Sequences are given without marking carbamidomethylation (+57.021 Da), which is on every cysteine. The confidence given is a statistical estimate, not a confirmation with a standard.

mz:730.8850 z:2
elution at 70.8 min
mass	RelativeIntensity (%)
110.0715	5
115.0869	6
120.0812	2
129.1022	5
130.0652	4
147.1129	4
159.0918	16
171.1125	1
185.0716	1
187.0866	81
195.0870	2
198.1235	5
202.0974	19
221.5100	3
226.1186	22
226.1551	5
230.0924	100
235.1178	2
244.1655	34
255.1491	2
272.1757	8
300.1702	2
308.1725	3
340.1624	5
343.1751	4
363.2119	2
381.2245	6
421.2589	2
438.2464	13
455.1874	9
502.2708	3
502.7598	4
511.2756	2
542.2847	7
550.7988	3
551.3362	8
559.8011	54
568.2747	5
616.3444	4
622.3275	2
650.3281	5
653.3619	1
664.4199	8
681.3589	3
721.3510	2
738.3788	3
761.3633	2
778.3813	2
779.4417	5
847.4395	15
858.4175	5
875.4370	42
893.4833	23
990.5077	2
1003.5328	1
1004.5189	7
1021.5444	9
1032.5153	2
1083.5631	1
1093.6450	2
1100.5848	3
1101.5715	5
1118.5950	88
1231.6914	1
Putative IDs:
* (+43.01)-WIPQNDLLGHPK | 65%
* (+43.01)-WLPQNDLLGHPK | 30%
Mass alone cannot separate the I and L versions.
Precursor neutral mass: 1459.755 Da
Fragment ions for the first candidate: 110.0715 = H immonium, 129.1022 = y1-H2O+, 147.1129 = y1+, 159.0918 = W immonium, 171.1125 = int LG, 195.0870 = int GH, 198.1235 = int PQ-CO, 202.0974 = a1+, 226.1186 = int PQ, 226.1551 = y2-H2O+, 230.0924 = b1+, 235.1178 = int HP, 244.1655 = y2+, 308.1725 = int LGH, 340.1624 = int PQN, 343.1751 = b2+, 363.2119 = y3-H2O+, 381.2245 = y3+, 421.2589 = int LLGH, 438.2464 = y4+, 455.1874 = int PQND, 502.2708 = y9-H2O++, 502.7598 = y9-NH3++, 511.2756 = y9++, 550.7988 = y10-H2O++, 551.3362 = y5+, 559.8011 = y10++, 568.2747 = int PQNDL, 616.3444 = y11++, 664.4199 = y6+, 681.3589 = int PQNDLL, 779.4417 = y7+, 893.4833 = y8+, 1003.5328 = y9-H2O+, 1004.5189 = y9-NH3+, 1021.5444 = y9+, 1100.5848 = y10-H2O+, 1101.5715 = y10-NH3+, 1118.5950 = y10+, 1231.6914 = y11+

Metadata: Organism of origin: Homo sapiens. The sample: material: liver tissue; method: LC-MS/MS, Q Exactive HF. Enzyme used for proteolysis: trypsin. Dissociation method: HCD.